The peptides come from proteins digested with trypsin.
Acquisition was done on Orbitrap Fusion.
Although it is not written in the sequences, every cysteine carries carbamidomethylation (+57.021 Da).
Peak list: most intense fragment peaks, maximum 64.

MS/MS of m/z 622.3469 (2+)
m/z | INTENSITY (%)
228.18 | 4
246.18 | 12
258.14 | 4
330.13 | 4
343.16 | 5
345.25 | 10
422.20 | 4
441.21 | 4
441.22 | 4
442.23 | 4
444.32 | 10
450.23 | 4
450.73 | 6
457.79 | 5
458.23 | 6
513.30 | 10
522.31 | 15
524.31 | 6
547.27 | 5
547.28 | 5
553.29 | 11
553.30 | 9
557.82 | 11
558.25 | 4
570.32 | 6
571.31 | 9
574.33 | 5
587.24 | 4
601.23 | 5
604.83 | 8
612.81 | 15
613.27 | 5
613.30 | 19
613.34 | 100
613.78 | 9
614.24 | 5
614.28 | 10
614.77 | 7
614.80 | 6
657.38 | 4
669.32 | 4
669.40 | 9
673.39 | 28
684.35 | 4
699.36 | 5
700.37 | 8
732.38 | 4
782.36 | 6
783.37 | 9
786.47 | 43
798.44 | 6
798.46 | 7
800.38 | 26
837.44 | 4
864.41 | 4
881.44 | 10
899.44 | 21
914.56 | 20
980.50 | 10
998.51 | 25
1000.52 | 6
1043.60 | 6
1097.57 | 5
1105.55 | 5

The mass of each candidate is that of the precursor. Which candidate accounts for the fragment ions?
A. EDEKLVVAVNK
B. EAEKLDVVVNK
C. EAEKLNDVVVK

C fits best. b and y ion matches: 2 for A, 11 for B and 18 for C.

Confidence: 99%
Ions assigned: 613.34: prec-H2O²⁺, 786.47: y7, 673.39: y6, 800.38: b7, 998.51: b9, 899.44: b8, 914.56: y8, 522.31: y9²⁺, 246.18: y2, 557.82: y10²⁺, 345.25: y3, 980.50: b9-H2O, 881.44: b8-H2O, 444.32: y4, 513.30: y9-H2O²⁺, 553.30: b5-H2O, 571.31: b5, 458.23: b4, 782.36: b7-H2O, 1043.60: y9, 457.79: y8²⁺, 343.16: int. LND, 1097.57: b10, 330.13: b3, 441.22: b8-H2O²⁺, 442.23: int. LNDV, 450.23: b8²⁺, 258.14: int. EK